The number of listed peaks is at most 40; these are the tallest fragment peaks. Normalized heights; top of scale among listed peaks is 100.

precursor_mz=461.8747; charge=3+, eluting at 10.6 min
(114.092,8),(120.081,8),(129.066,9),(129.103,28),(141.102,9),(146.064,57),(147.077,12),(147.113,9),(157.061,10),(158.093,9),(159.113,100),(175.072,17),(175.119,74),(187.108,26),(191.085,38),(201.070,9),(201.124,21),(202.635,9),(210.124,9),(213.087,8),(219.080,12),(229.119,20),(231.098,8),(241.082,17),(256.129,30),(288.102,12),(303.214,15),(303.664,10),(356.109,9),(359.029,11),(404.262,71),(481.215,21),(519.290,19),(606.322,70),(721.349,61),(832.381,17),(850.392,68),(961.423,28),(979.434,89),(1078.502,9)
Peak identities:
internal SS-CO 147.077
internal SS-H2O 157.061
y1-NH3 158.093
internal SV-CO 159.113
internal SS 175.072
y1 175.119
internal SV 187.108
a2 191.085
b2-H2O 201.070
internal VE-CO 201.124
y3++ 202.635
b2 219.080
internal VE 229.119
b3-H2O 288.102
y2 303.214
y5++ 303.664
y3 404.262
y8-H2O++ 481.215
y4 519.290
y5 606.322
y6 721.349
y7-H2O 832.381
y7 850.392
y8-H2O 961.423
y8 979.434
y9 1078.502
Possible identities:
  MSSVEEDSDTKR (secure)
PTMs: none; Molecular formula: C53H90N16O25S; Theoretical neutral mass: 1382.5984 Da; Share of listed intensity explained: 79%; Backbone bonds with an ion: 10 of 11; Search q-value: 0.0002; From protein: Scaffold attachment factor B1 (Safb, D3YXK2); Residues: 404-415; Protein's organism: Mus musculus; Observed mass: 1382.602 Da

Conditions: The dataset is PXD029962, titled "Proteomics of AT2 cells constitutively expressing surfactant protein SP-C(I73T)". Origin (species): Mus musculus. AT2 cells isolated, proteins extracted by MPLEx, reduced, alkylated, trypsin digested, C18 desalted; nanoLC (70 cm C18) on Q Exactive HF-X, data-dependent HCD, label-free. Recorded for this sample: strain: C57BL/6J; material: isolated lung alveolar type 2 cells; genotype: wild type (WT/CreERT). Cleaved with trypsin. Spectra were acquired by HCD fragmentation.